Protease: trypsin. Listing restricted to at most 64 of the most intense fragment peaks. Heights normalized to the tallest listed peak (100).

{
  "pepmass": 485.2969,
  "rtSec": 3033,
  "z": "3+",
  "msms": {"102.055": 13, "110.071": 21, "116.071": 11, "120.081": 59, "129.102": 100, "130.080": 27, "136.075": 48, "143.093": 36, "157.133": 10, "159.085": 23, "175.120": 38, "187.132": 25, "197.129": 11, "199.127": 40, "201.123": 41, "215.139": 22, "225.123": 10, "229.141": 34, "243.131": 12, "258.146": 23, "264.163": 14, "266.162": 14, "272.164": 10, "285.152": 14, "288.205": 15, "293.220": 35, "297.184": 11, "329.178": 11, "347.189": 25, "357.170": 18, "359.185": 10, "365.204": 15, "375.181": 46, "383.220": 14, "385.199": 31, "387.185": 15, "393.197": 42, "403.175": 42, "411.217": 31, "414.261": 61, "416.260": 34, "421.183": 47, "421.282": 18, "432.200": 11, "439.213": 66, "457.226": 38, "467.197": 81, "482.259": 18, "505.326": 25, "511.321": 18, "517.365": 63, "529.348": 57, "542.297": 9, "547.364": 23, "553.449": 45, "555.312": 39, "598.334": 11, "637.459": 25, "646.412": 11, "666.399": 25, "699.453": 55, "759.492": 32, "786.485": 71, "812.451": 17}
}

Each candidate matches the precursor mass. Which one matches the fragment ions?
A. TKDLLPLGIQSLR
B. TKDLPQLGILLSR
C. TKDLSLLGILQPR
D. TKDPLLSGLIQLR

D

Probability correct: 0.99
What each peak is:
175.120 y1
288.205 y2
416.260 y3
529.348 y4
699.453 y6
786.485 y7
555.312 b5
812.451 b8